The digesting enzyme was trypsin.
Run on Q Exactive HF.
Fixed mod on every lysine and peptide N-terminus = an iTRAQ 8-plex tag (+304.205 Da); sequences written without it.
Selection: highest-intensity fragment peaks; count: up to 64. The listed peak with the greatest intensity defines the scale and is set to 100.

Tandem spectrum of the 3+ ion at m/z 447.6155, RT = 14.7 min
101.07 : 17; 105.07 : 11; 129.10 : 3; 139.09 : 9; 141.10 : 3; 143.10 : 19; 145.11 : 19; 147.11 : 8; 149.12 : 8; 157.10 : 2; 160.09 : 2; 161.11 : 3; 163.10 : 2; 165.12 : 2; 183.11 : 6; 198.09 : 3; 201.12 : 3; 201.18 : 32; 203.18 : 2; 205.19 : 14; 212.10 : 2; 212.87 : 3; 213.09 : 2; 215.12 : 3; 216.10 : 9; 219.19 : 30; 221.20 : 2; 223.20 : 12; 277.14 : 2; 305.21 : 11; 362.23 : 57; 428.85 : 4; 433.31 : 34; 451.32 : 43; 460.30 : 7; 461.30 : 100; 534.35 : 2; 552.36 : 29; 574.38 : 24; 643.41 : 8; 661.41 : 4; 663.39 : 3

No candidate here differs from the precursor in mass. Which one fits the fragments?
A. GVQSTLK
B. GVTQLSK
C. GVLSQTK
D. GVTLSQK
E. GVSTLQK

Pick C, GVLSQTK. Matched b and y fragment ions: 3 for A, 3 for B, 6 for C, 3 for D and 3 for E.

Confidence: very strong
Fragment matches: y1 (451.32); y2 (552.36); b1 (362.23); b2 (461.30); b3 (574.38); b4 (661.41); y2-H2O (534.35); y3-NH3 (663.39); b4-H2O (643.41); a2 (433.31); internal LS-H2O (183.11); internal SQ-H2O (198.09); internal LS (201.12); internal SQ (216.10); Q immonium (101.07); whole tag (305.21)